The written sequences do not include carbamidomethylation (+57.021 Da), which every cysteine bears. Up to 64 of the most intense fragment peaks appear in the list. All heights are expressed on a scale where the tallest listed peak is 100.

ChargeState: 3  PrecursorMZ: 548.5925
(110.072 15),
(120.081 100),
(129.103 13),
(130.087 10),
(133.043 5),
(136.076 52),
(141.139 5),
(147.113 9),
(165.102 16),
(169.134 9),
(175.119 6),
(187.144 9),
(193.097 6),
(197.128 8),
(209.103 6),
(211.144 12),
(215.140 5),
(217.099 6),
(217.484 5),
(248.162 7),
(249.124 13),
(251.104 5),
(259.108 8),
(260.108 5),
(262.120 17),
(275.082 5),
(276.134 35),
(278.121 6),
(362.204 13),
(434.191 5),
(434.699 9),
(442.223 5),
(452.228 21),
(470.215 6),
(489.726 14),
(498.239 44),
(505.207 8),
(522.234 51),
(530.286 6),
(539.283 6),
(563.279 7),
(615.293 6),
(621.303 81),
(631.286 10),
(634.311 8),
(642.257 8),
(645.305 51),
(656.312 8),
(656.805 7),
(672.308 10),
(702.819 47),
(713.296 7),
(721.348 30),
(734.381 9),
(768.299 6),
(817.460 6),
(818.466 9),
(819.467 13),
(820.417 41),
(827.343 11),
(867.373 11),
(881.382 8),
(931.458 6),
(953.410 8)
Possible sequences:
1. FNAHGDANT(-h2o)IVCNTK	fairly confident, 90%
Chemical formula: C69H106N22O23S
Theoretical neutral mass: 1642.7522 Da
Mass error: +2.1 ppm
Bond coverage: 12 of 14
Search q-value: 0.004
Organism: Mus musculus
What each peak is:
y1 +K	147.113
y2 +T	248.162
y3 +N	362.204
y4 +C	522.234
y5 +V	621.303
y6 +I	734.381
y8 +NT(-h2o)	931.458
y12^2	656.312
b2 +FN	262.120
b4 +AH	470.215
b6 +GD	642.257
b7 +A	713.296
b8 +N	827.343
y1-H2O	129.103
y1-NH3	130.087
y4-NH3	505.207
a4	442.223
immonium H	110.072
immonium F	120.081
immonium C(cam)	133.043

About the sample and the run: The sample was obtained from Mus musculus. Sample conditions: genotype: wild type; health: healthy. Protease for the digest: trypsin. Which instrument and fragmentation? Q Exactive HF-X and HCD.